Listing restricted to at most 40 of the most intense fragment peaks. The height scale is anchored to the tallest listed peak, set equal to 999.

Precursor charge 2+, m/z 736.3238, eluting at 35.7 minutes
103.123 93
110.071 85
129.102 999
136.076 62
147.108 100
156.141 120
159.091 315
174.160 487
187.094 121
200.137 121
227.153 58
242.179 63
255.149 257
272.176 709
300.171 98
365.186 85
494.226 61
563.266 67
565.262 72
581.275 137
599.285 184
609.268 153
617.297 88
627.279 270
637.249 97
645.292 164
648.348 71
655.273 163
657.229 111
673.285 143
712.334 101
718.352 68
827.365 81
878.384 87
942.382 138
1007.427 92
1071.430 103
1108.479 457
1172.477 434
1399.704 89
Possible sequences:
  WITEDDFAEM(+15.99)AK (0.99)
PTMs: oxidation on M10
Chemical formula: C65H94N14O23S
Explained intensity: 60%
Cleavages seen: 8 of 11
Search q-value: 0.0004
Precursor neutral mass: 1470.633 Da
Specificity: one end was not made by the enzyme
Residues whose order the peaks leave open: W1-I2, M10-K12
Explained peaks:
y1-H2O 129.102
immonium W 159.091
a2 272.176
b2 300.171
y3 365.186
y4 494.226
y5 565.262
a5 617.297
b5-H2O 627.279
b5 645.292
y6 712.334
y7 827.365
y8-CH4SO 878.384
y8 942.382
y9-CH4SO 1007.427
y9 1071.430
y10-CH4SO 1108.479
y10 1172.477

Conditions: Protein digestion was performed with trypsin.